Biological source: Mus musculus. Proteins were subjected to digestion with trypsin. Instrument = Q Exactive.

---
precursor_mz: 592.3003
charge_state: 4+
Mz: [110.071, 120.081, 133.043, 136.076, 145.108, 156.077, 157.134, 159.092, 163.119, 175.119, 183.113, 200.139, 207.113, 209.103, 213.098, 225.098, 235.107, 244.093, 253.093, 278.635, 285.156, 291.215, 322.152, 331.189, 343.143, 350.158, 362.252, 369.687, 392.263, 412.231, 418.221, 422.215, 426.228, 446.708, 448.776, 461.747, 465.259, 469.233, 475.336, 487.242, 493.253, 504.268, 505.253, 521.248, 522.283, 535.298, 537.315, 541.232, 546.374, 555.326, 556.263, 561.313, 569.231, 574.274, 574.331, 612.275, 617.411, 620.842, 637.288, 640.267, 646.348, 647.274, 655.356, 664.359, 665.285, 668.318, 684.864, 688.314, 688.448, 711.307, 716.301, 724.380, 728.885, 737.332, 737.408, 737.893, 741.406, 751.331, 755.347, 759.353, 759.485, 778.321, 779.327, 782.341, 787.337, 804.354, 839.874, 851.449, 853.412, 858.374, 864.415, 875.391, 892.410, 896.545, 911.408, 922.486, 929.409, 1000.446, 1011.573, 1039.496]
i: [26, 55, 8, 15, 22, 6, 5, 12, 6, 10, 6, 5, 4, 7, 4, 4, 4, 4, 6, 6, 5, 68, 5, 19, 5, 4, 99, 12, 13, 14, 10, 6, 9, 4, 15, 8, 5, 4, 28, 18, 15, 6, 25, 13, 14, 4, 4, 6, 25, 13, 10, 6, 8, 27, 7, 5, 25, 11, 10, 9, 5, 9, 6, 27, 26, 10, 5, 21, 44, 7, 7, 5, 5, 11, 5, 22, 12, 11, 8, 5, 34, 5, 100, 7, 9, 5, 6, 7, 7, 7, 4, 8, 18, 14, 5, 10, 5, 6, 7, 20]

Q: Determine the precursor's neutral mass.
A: That works out to 2365.172 Da: (m/z − 1.00728) × 4.

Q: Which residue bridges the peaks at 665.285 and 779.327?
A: They sit 114.042 apart, and that matches asparagine (N) (residue mass 114.043).

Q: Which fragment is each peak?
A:
291.22 → y1
362.25 → y2
475.34 → y3
546.37 → y4
617.41 → y5
688.45 → y6
759.49 → y7
896.55 → y8
448.78 → y8^2
1011.57 → y9
620.84 → y11^2
664.36 → y12^2
737.89 → y13^2
851.45 → y15^2
331.19 → b1
418.22 → b2
505.25 → b3
665.29 → b4
779.33 → b5
892.41 → b6
804.35 → b12^2
839.87 → b13^2
875.39 → b14^2
561.31 → y10-H2O^2
655.36 → y12-H2O^2
728.89 → y13-H2O^2
487.24 → b3-H2O
647.27 → b4-H2O
637.29 → a4
751.33 → a5
864.42 → a6
207.11 → internal FS-CO
209.10 → internal HA
225.10 → internal DH-CO
235.11 → internal FS
244.09 → internal QD
253.09 → internal DH
285.16 → internal AAAA
110.07 → imm(H)
120.08 → imm(F)
133.04 → imm(C(cam))
159.09 → imm(W)
145.11 → intact tag

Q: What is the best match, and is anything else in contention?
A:
1) (itraq4)-WSSC(cam)NIFSTQDHAAAAIAK(itraq4) [99%]

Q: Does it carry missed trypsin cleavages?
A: Zero missed sites.

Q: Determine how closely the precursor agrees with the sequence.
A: The m/z should be 592.3005 in theory, so the error is -0.3 ppm.